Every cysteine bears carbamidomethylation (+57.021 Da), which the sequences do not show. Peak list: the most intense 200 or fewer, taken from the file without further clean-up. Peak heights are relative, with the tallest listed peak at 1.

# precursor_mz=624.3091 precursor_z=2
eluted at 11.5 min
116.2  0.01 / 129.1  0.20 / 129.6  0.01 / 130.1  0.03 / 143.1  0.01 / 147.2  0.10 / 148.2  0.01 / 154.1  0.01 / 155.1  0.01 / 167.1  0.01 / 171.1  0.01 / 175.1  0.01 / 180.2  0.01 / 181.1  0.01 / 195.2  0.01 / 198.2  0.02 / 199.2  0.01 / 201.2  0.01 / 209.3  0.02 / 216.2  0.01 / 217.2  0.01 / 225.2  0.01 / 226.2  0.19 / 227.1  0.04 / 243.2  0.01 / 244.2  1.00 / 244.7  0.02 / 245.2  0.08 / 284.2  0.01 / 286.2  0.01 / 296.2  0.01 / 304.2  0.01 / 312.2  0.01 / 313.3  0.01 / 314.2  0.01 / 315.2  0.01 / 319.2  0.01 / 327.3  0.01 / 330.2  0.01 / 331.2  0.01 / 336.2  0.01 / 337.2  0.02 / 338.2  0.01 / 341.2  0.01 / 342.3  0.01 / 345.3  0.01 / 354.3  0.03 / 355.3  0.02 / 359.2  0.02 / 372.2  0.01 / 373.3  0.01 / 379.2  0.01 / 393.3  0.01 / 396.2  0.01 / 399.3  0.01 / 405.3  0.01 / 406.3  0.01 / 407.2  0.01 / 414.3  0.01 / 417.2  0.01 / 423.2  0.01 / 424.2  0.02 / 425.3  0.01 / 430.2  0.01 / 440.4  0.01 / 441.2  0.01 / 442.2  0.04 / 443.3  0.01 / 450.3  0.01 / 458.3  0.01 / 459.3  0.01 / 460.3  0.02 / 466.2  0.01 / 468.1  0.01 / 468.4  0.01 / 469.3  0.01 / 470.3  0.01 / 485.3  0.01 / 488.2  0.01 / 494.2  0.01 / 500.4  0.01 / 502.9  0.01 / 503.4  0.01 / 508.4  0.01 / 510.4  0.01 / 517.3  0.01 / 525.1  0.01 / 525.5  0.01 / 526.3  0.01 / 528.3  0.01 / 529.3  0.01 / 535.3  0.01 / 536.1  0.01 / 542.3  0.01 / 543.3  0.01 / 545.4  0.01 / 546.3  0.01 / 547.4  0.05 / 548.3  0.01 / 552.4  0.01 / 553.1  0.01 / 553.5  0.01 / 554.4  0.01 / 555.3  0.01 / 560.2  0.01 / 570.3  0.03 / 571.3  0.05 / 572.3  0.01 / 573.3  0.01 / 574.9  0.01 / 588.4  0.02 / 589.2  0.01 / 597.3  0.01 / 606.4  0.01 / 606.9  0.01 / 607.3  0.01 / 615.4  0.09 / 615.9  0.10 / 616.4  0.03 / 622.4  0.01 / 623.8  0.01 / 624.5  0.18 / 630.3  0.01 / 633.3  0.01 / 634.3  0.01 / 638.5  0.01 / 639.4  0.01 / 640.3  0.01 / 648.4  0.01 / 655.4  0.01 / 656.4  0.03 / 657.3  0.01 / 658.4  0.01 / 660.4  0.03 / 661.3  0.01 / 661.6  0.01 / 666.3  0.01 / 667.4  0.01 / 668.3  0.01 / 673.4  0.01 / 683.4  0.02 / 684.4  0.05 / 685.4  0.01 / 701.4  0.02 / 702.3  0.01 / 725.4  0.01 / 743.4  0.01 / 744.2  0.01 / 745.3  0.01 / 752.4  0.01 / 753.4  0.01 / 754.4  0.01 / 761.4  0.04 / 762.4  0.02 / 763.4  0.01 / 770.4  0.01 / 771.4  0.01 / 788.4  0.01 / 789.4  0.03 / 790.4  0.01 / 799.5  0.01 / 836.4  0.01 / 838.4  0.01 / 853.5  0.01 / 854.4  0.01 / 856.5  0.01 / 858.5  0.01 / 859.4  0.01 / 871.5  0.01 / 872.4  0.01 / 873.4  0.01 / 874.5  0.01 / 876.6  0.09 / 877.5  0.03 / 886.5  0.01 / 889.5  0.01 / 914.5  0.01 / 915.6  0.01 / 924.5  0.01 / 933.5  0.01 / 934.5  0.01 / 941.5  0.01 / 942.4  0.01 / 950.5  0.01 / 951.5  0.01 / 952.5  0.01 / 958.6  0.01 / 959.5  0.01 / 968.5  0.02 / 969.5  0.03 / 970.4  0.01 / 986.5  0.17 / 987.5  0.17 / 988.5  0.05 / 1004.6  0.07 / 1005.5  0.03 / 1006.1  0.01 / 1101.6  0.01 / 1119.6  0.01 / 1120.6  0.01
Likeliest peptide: QDKSEISTDPK (confidence 0.99)
PTMs: none; Theoretical neutral mass: 1246.6041 Da; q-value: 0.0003; From protein: Serine/arginine repetitive matrix protein 2 (Srrm2, Q8BTI8); Location: 1081-1091; Organism: Mus musculus; Measured neutral mass: 1246.604 Da; Order not shown by the fragments: Q1-K3, S7-D9
Fragment annotation:
147.2  y1 +K
244.2  y2 +P
547.4  y5 +STD
660.4  y6 +I
789.4  y7 +E
876.6  y8 +S
588.4  b5
129.1  y1-H2O
354.3  b3-H2O
442.2  b4-NH3
570.3  b5-H2O
571.3  b5-NH3
683.4  b6-H2O
684.4  b6-NH3
986.5  b9-H2O
987.5  b9-NH3
226.2  y2-H2O or b2-H2O
615.4  p-H2O²⁺
443.3  b4-NH3 13C
548.3  y5 13C
572.3  b5-NH3 13C
589.2  b5 13C
661.3  y6 13C
685.4  b6-NH3 13C
790.4  y7 13C
877.5  y8 13C
988.5  b9-NH3 13C

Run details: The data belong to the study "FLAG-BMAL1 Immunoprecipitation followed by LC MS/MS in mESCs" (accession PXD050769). Sample source (organism): Mus musculus. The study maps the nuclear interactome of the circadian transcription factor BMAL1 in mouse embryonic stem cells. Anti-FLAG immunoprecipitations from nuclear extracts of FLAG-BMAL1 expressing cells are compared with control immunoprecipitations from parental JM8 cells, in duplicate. Experimental condition: strain: embryonic stem cells; material: nuclear extract; genotype: FLAG-BMAL1 expressing; treatment: anti-FLAG immunoprecipitation; extract: anti-FLAG pull-down, on-bead tryptic digest. Enzymatic digestion was performed using trypsin. Spectra were recorded on LTQ Orbitrap using HCD fragmentation. MS2 resolution: low (0.5 m/z tolerance).